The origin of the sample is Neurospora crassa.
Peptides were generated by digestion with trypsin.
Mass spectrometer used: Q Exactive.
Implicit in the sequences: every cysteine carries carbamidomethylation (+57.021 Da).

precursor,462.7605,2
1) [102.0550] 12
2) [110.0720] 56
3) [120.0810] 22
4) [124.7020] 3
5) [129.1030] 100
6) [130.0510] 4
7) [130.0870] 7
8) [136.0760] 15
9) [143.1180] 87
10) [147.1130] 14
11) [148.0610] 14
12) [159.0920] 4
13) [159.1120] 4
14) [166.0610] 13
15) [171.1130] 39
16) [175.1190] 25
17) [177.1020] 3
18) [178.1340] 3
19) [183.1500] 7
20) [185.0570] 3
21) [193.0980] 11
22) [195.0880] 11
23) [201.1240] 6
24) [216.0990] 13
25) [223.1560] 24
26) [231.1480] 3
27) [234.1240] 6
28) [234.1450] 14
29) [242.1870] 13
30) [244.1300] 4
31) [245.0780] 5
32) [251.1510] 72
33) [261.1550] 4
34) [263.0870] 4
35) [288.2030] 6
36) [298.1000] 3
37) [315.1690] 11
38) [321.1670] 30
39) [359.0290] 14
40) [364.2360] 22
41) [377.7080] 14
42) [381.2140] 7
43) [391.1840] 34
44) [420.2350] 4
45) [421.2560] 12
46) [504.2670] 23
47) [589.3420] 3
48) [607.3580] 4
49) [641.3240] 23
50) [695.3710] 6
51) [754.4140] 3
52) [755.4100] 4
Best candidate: AVLHIKDE (prob. 0.99)
Chemical formula: C41H69N11O13 | Theoretical neutral mass: 923.5076 Da | Share of listed intensity explained: 59% | Bonds covered: 6 of 7 | Protein: Dehydrogenase FUB6 (mig-4, Q7S2T5) | Position in protein: 355-362 | Taxon: Neurospora crassa
Annotation:
1) [102.0550] 12 (E immonium)
2) [110.0720] 56 (H immonium)
3) [120.0810] 22 (unassigned)
4) [124.7020] 3 (unassigned)
5) [129.1030] 100 (unassigned)
6) [130.0510] 4 (y1-H2O)
7) [130.0870] 7 (unassigned)
8) [136.0760] 15 (unassigned)
9) [143.1180] 87 (a2)
10) [147.1130] 14 (unassigned)
11) [148.0610] 14 (y1)
12) [159.0920] 4 (unassigned)
13) [159.1120] 4 (unassigned)
14) [166.0610] 13 (unassigned)
15) [171.1130] 39 (b2)
16) [175.1190] 25 (unassigned)
17) [177.1020] 3 (unassigned)
18) [178.1340] 3 (unassigned)
19) [183.1500] 7 (unassigned)
20) [185.0570] 3 (unassigned)
21) [193.0980] 11 (unassigned)
22) [195.0880] 11 (unassigned)
23) [201.1240] 6 (unassigned)
24) [216.0990] 13 (unassigned)
25) [223.1560] 24 (internal-LH-CO)
26) [231.1480] 3 (unassigned)
27) [234.1240] 6 (unassigned)
28) [234.1450] 14 (unassigned)
29) [242.1870] 13 (internal-IK)
30) [244.1300] 4 (internal-KD)
31) [245.0780] 5 (y2-H2O)
32) [251.1510] 72 (internal-LH)
33) [261.1550] 4 (unassigned)
34) [263.0870] 4 (y2)
35) [288.2030] 6 (unassigned)
36) [298.1000] 3 (unassigned)
37) [315.1690] 11 (unassigned)
38) [321.1670] 30 (y5^2)
39) [359.0290] 14 (unassigned)
40) [364.2360] 22 (internal-LHI)
41) [377.7080] 14 (y6^2)
42) [381.2140] 7 (unassigned)
43) [391.1840] 34 (y3)
44) [420.2350] 4 (unassigned)
45) [421.2560] 12 (b4)
46) [504.2670] 23 (y4)
47) [589.3420] 3 (unassigned)
48) [607.3580] 4 (unassigned)
49) [641.3240] 23 (y5)
50) [695.3710] 6 (unassigned)
51) [754.4140] 3 (y6)
52) [755.4100] 4 (unassigned)